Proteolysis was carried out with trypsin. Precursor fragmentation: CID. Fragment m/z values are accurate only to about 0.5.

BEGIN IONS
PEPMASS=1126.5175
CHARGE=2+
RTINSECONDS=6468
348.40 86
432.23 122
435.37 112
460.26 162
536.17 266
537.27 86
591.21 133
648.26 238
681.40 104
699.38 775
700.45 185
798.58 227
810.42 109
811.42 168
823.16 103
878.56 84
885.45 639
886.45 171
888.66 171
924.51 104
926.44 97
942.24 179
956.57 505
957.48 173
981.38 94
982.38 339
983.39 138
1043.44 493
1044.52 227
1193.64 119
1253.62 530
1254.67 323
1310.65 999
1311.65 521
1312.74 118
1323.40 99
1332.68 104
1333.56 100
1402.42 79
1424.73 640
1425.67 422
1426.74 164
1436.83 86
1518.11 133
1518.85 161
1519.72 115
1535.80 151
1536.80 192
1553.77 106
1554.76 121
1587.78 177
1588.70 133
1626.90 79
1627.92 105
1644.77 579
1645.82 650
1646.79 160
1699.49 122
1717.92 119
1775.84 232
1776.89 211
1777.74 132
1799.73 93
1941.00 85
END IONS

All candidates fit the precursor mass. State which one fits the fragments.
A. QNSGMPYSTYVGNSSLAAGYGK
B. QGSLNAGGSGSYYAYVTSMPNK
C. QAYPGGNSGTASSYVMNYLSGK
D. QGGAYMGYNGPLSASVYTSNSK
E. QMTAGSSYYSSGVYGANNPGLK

Chosen: D (QGGAYMGYNGPLSASVYTSNSK). b and y ions matched: 0 for A, 0 for B, 2 for C, 18 for D and 2 for E.

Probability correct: 99%
Assigned peaks:
348.40,y3
435.37,y4
536.17,y5
699.38,y6
798.58,y7
885.45,y8
956.57,y9
1043.44,y10
1253.62,y12
1310.65,y13
1424.73,y14
1587.78,y15
1644.77,y16
823.16,y16++
1775.84,y17
888.66,y17++
1553.77,b16
681.40,y6-H2O
1626.90,y16-H2O
460.26,b5-NH3
591.21,b6-NH3
648.26,b7-NH3
810.42,b8-H2O
811.42,b8-NH3
924.51,b9-H2O
981.38,b10-H2O
982.38,b10-NH3
1535.80,b16-H2O
1799.73,b18-H2O
537.27,y5 13C
700.45,y6 13C
886.45,y8 13C
957.48,y9 13C
983.39,b10-NH3 13C
1044.52,y10 13C
1254.67,y12 13C
1311.65,y13 13C
1425.67,y14 13C
1554.76,b16 13C
1588.70,y15 13C
1645.82,y16 13C
1776.89,y17 13C